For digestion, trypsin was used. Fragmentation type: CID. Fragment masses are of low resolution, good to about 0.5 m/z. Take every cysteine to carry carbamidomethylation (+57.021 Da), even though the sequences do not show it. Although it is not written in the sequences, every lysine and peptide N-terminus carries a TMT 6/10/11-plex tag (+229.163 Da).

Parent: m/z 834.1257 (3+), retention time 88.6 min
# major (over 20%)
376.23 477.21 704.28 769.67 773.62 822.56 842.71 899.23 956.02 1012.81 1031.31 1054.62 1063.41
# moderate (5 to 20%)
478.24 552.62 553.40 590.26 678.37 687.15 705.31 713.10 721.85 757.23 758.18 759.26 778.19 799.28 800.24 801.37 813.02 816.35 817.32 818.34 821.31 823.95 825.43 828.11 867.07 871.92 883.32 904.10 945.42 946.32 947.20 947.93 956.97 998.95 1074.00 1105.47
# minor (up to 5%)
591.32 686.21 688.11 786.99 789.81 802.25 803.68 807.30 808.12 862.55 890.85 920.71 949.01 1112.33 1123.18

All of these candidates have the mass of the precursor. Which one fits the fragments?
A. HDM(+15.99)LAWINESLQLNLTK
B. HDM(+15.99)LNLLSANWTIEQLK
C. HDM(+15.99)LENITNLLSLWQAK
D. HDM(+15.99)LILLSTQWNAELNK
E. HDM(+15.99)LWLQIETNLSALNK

A, which is HDM(+15.99)LAWINESLQLNLTK. Matched b and y ions by option: 16 for A, 4 for B, 4 for C, 6 for D and 5 for E.

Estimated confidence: near certain, 99%
What each peak is: b15^2 1012.81; b13^2 899.23; b16^2 1063.41; y2 477.21; b12^2 842.71; b14^2 956.02; y4 704.28; y1 376.23; b9^2 678.37; y5 817.32; y3 590.26; y4 13C 705.31; precursor-18^3 828.11; y2 13C 478.24; y6 945.42; b10^2 721.85; y6 13C 946.32; b11^2 778.19; y3 13C 591.32; b7 1112.33